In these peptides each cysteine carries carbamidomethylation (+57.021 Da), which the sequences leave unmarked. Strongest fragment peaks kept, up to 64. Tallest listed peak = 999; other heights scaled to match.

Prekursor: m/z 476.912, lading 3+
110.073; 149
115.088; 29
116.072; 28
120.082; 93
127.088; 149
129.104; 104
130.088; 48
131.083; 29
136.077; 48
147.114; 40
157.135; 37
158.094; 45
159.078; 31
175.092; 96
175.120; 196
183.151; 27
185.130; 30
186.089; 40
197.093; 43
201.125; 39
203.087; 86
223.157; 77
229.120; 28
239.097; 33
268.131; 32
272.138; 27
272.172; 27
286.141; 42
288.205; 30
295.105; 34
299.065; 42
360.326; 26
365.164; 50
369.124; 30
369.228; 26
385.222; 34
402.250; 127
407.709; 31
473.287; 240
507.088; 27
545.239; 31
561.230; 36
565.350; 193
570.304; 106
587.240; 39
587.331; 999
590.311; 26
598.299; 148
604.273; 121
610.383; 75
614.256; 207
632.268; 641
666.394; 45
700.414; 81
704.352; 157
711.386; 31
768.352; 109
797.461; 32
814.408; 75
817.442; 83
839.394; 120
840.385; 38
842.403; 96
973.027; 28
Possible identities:
* ASDRDSPINANLR (confident)
Monoisotopic mass: 1427.7117 Da; Intensity explained: 55%; From protein: Cadherin EGF LAG seven-pass G-type receptor 1 (CELSR1, Q9NYQ6); Position in protein: 377-389; Protein's organism: Homo sapiens; Neutral mass: 1427.714 Da; Residues the ladder does not order: A1-S2, D3-D5
Ion assignments: 175.120 y(1), 288.205 y(2), 402.250 y(3), 473.287 y(4), 587.331 y(5), 700.414 y(6), 797.461 y(7), 159.078 b(2), 545.239 b(5), 632.268 b(6), 365.164 b(7)++, 842.403 b(8), 158.094 y(1)-NH3, 385.222 y(3)-NH3, 570.304 y(5)-NH3, 614.256 b(6)-H2O, 131.083 a(2), 604.273 a(6), 814.408 a(8), 186.089 NA internal, 272.138 DR internal

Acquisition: Sample species: Homo sapiens. Digestion enzyme: trypsin. MS/MS fragmentation: HCD.